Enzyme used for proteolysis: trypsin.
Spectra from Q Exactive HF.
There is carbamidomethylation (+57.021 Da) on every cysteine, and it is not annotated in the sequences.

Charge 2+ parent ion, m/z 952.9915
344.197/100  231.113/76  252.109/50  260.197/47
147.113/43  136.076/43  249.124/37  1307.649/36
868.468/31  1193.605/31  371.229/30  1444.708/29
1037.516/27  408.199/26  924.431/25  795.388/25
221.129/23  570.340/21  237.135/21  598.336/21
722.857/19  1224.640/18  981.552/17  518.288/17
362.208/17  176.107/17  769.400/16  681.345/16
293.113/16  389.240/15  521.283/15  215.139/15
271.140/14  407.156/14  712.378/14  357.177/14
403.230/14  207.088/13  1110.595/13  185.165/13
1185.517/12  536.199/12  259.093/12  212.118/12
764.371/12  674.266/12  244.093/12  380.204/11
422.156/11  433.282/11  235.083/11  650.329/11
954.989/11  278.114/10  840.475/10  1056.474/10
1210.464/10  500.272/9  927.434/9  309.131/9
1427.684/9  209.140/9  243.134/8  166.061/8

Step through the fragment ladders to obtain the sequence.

Converting the precursor at m/z 952.9915 (2+) to neutral mass gives 1903.968 Da.

With water plus a proton (19.018) as the starting point, the y ladder from the C-terminus reads:
y1 147.113: +128.095 = K
y2 260.197: +113.084 = L/I
y3 389.240: +129.043 = E
y4 518.288: +129.048 = E
y5 681.345: +163.057 = Y
y6 795.388: +114.043 = N
y7 924.431: +129.043 = E
y8 1037.516: +113.085 = L/I
y? 1193.605: +156.089 = a gap that may be R, or G + V (this step gives no order)
y? 1307.649: +114.044 = N
y? 1444.708: +137.059 = H
Difference between MH+ and the last y ion: 460.27 = a gap of unknown composition

b series read N-terminus first; origin at a proton (1.007):
b2 249.124: +248.117 = a gap that may be F + T (this step gives no order)
b3 362.208: +113.084 = L/I
b5 598.336: +236.128 = a gap that may be H + V (this step gives no order)
b6 712.378: +114.042 = N
b7 769.400: +57.022 = G
b8 868.468: +99.068 = V
b9 981.552: +113.084 = L/I
b10 1110.595: +129.043 = E
b11 1224.640: +114.045 = N

From b 362.208, y 1444.708 and the neutral mass: 99.07 = V

These singly charged ions give only part of the sequence: <248.117>LVHNGVLENYEELK. Any L could be I.

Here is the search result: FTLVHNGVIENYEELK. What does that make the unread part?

248.117: FT, 248.116 by calculation
Calculated mass 1903.968 Da; observed 1903.968 Da.

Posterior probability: 99%
Fragment annotation:
* 136.076 = immonium Y
* 147.113 = y1
* 209.140 = internal-VH-CO
* 215.139 = internal-TL
* 221.129 = a2
* 231.113 = b2-H2O
* 237.135 = internal-VH
* 243.134 = internal-IE
* 244.093 = internal-EN
* 249.124 = b2
* 252.109 = internal-HN
* 259.093 = internal-EE
* 260.197 = y2
* 271.140 = internal-NGV
* 278.114 = internal-NY
* 293.113 = internal-YE
* 309.131 = internal-HNG
* 344.197 = b3-H2O
* 357.177 = internal-IEN
* 362.208 = b3
* 371.229 = y3-H2O
* 389.240 = y3
* 407.156 = internal-ENY
* 408.199 = internal-VHNG
* 422.156 = internal-YEE
* 500.272 = y4-H2O
* 518.288 = y4
* 536.199 = internal-ENYE
* 570.340 = a5
* 598.336 = b5
* 681.345 = y5
* 712.378 = b6
* 722.857 = y12++
* 769.400 = b7
* 795.388 = y6
* 840.475 = a8
* 868.468 = b8
* 924.431 = y7
* 981.552 = b9
* 1037.516 = y8
* 1110.595 = b10
* 1193.605 = y10
* 1224.640 = b11
* 1307.649 = y11
* 1427.684 = y12-NH3
* 1444.708 = y12